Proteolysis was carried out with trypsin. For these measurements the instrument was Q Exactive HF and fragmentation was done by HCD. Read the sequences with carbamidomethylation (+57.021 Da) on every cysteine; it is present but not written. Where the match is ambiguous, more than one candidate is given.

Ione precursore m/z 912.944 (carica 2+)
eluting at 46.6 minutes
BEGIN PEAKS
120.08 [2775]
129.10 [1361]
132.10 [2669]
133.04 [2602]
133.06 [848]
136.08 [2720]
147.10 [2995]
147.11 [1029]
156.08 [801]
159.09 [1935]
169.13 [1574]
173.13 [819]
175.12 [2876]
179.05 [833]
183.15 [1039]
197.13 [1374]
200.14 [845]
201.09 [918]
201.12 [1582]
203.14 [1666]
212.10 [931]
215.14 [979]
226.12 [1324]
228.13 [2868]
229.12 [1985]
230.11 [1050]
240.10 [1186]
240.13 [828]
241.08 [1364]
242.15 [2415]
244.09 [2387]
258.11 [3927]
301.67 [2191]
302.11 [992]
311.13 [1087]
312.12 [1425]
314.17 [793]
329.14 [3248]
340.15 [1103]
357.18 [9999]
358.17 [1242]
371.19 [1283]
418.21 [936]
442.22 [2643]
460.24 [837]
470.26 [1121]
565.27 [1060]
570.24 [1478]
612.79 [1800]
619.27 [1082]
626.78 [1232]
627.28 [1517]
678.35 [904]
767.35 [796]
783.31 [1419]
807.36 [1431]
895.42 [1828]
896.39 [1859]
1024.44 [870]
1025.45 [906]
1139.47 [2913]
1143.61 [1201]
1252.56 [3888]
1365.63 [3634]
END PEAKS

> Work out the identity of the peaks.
[(132.10, "y1"), (133.04, "Imm-C(cam)"), (201.12, "a2"), (203.14, "y2"), (229.12, "b2"), (311.13, "int(QEA-H2O)"), (314.17, "y3-H2O"), (329.14, "int(QEA)"), (340.15, "b3-NH3"), (357.18, "b3"), (371.19, "int(QLE)"), (442.22, "y4-H2O"), (460.24, "y4"), (470.26, "b4"), (570.24, "b9 2+"), (626.78, "b10 2+"), (627.28, "b10 2+ M+1"), (1139.47, "b9"), (1252.56, "b10"), (1365.63, "b11")]

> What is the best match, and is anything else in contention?
1. IDQLECDHQLIQEAL	98%